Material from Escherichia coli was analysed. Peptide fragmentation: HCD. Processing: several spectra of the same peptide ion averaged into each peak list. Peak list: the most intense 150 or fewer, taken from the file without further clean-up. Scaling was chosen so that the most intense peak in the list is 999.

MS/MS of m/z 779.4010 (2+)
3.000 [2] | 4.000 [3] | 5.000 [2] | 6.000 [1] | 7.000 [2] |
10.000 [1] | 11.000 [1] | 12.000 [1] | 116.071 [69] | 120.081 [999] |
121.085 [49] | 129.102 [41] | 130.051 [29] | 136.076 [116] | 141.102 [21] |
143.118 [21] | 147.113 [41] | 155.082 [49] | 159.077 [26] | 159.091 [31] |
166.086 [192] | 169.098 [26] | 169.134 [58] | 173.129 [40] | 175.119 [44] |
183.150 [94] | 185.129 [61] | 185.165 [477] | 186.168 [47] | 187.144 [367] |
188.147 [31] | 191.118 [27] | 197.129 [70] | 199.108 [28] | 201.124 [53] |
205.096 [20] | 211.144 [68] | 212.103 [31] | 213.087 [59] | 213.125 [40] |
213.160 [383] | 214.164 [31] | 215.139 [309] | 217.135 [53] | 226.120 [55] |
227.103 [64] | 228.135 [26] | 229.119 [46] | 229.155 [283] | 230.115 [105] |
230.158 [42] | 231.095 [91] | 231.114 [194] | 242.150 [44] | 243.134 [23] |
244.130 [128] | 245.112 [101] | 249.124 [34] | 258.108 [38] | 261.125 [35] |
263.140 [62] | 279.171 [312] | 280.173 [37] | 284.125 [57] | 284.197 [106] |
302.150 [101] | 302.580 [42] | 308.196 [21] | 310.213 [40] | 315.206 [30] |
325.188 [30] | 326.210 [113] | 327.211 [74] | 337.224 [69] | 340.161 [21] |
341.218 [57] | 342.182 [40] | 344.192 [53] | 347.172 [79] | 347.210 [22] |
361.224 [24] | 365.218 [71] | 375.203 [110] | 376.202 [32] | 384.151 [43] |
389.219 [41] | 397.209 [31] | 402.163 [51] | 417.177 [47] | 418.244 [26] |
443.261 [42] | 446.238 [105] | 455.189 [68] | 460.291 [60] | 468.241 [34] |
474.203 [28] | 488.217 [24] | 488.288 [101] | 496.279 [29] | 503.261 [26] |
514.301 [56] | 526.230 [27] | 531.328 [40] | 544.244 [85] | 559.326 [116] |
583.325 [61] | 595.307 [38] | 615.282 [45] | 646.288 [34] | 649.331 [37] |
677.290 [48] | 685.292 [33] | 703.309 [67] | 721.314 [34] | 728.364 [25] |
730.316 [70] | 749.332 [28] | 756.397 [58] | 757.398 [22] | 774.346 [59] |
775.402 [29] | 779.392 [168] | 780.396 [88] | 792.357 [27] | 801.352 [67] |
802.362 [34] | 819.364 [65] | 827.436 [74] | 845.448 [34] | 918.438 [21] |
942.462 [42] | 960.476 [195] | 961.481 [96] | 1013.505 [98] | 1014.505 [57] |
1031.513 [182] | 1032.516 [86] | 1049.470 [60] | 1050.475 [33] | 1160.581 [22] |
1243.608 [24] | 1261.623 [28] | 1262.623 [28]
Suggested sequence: VIAGFAGGTADAFTLF (0.99)
PTMs: none
Chemical formula: C74H108N16O21
Theoretical neutral mass: 1556.7875 Da
Protein: ATP-dependent protease subunit HslV (hslV, P0A7B8)
Explained peaks:
  120.081 imm(F)
  121.085 imm(F) isotope
  166.086 y(1)
  185.165 a(2)
  186.168 a(2) isotope
  212.103 int(GTA-H2O)
  213.160 b(2)
  214.164 b(2) isotope
  230.115 int(GTA)
  242.150 int(IAG)
  258.108 int(ADA)
  279.171 y(2)
  280.173 y(2) isotope
  284.197 b(3)
  341.218 b(4)
  347.172 int(AGFA)
  389.219 int(IAGF)
  460.291 a(5)
  488.288 b(5)
  531.328 a(6)
  559.326 b(6)
  756.397 b(9)-H2O
  757.398 b(9)-H2O isotope
  779.392 prec(2+)
  827.436 b(10)-H2O
  845.448 b(10)
  942.462 y(9)
  960.476 b(11)
  961.481 b(11) isotope
  1013.505 b(12)-H2O
  1014.505 b(12)-H2O isotope
  1031.513 b(12)
  1032.516 b(12) isotope
  1160.581 b(13)-H2O
  1261.623 b(14)-H2O
  1262.623 b(14)-H2O isotope